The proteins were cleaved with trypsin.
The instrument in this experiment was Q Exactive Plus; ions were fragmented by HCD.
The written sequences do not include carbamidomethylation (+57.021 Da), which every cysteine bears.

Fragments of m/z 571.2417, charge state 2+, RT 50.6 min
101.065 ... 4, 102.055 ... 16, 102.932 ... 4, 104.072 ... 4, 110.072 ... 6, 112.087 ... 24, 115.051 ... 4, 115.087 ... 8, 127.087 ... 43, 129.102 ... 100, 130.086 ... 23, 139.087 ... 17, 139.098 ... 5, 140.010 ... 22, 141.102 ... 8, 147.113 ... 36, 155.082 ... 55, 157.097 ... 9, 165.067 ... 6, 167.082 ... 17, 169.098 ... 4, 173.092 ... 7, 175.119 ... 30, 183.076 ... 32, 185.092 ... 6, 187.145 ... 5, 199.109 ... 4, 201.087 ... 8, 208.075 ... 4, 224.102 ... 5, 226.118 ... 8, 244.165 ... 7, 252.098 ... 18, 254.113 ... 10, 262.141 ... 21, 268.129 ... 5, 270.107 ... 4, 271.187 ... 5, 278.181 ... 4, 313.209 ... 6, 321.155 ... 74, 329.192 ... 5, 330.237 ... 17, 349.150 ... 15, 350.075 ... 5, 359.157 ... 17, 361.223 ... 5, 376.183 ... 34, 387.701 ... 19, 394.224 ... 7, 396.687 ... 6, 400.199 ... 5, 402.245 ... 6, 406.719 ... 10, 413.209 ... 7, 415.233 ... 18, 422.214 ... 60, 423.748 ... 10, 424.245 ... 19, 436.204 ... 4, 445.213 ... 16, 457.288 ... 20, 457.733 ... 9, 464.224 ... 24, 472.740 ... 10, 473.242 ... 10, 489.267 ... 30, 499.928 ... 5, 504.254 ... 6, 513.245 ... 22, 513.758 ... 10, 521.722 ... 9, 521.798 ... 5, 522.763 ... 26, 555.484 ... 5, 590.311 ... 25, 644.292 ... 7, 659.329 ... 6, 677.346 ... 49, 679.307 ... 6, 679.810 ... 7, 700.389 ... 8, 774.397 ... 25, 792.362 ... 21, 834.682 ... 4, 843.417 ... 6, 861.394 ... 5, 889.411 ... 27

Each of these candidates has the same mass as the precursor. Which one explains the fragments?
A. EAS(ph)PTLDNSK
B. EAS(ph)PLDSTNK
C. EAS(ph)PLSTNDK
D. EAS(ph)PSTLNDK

Result: D, EAS(ph)PSTLNDK. b and y ions with a match: 5 for A, 5 for B, 7 for C and 9 for D.

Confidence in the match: 99%
Marked peaks:
y1-H2O	129.10
y8-H3PO4++	422.21
y6	677.35
y1	147.11
y3	376.18
b2-H2O	183.08
y4	489.27
y7	774.40
y5	590.31
y1-NH3	130.09
y2	262.14
y7++	387.70
y3-NH3	359.16
a1	102.06
y9-H3PO4++	457.73
b2	201.09
a2	173.09
y6-H2O	659.33
y8-H3PO4	843.42
b3-H2O	350.08
b3-H3PO4	270.11